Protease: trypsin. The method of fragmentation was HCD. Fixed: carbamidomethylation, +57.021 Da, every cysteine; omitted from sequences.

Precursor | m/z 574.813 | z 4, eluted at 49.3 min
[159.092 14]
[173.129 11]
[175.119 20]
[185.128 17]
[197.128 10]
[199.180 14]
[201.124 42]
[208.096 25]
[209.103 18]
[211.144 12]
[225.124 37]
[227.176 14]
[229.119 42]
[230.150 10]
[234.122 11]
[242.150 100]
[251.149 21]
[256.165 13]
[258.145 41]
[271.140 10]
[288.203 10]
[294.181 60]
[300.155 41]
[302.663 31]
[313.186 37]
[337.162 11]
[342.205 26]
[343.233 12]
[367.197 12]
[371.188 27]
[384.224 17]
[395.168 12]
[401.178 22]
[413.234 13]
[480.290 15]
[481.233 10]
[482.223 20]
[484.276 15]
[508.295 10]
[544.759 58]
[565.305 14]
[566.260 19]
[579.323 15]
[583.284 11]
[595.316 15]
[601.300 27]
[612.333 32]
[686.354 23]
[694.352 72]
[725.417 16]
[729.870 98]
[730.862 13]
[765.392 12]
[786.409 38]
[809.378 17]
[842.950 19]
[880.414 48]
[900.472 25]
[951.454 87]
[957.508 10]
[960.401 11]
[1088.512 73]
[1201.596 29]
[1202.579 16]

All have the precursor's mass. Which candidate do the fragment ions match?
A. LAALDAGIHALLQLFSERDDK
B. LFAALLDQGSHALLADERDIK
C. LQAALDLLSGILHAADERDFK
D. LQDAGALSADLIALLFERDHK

Answer: C
Matches among the b and y ions: 7 for A, 0 for B, 20 for C and 1 for D.

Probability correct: 99%
Identified fragments:
internal-LS-CO	173.129
internal-AL	185.128
internal-LL-CO	199.180
internal-LS	201.124
internal-HA	209.103
b2-NH3	225.124
internal-LL	227.176
internal-LD	229.119
b2	242.150
internal-LH	251.149
internal-AAL	256.165
internal-LSG	258.145
internal-QAA	271.140
y2	294.181
internal-ALD	300.155
b3	313.186
internal-LDL	342.205
b4-NH3	367.197
b4	384.224
internal-HAAD	395.168
internal-DER	401.178
y9++	544.759
y4	565.305
y10++	601.300
b6	612.333
y12++	686.354
y5	694.352
b7	725.417
y13++	729.870
y14++	786.409
y6	809.378
y15++	842.950
y7	880.414
y16++	900.472
y8	951.454
y9	1088.512
y10	1201.596